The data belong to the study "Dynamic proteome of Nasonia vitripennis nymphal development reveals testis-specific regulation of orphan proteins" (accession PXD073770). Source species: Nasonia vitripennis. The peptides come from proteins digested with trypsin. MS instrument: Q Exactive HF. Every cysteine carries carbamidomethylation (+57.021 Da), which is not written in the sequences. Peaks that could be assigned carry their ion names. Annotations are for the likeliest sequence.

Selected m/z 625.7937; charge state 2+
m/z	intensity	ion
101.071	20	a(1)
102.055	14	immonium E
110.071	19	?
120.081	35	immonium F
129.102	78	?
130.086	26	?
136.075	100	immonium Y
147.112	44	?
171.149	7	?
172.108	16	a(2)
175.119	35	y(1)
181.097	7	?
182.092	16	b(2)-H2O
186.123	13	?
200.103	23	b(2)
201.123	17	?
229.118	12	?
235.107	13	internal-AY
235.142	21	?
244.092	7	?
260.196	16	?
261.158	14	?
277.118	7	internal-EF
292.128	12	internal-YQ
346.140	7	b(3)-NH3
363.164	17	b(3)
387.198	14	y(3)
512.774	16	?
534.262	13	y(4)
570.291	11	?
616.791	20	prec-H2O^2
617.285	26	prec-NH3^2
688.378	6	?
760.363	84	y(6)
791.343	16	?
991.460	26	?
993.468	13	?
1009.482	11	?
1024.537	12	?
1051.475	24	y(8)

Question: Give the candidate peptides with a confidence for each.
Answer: QAYQPEFPDR, 0.99

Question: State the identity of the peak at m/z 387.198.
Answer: m/z: 387.198 | Ion: y(3) | Description: the last 3 residues (PDR), charge 1+